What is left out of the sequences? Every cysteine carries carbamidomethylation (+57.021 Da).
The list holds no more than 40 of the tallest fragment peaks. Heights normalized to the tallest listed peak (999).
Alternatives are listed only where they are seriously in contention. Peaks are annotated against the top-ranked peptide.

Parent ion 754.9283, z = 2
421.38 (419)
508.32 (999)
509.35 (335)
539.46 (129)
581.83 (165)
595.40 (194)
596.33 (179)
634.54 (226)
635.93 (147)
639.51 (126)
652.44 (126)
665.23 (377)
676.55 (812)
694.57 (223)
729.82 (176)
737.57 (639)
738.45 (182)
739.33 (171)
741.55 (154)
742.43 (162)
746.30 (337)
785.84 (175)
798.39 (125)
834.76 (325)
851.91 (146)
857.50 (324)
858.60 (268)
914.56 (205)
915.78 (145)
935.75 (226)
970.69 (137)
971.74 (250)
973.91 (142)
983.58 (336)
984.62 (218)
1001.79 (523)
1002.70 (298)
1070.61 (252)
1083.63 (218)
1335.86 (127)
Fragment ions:
421.38	y_3
508.32	y_4
595.40	y_5
694.57	y_6
857.50	y_7
970.69	y_8
1083.63	y_9
539.46	b_6
652.44	b_7
914.56	b_9
1001.79	b_10
634.54	b_7-H2O
983.58	b_10-H2O
1070.61	b_11-H2O
746.30	precursor-H2O^2+
509.35	y_4 isotope
984.62	b_10-H2O isotope
1002.70	b_10 isotope
Top hit: SAPAVLLYVSSFVR
ID confidence: 99%
Modifications: none; Theoretical neutral mass: 1507.8399 Da; Error: +1.4 ppm; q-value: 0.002; Protein match: Contactin-associated protein 1 (Cntnap1, O54991); Protein positions: 1093-1106; Organism: Mus musculus

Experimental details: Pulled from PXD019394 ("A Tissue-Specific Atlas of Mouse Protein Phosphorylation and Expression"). Sample: Mus musculus. The proteins underwent trypsin digestion. MS instrument: LTQ Orbitrap | fragmentation: CID. Fragment tolerance: 0.5 m/z.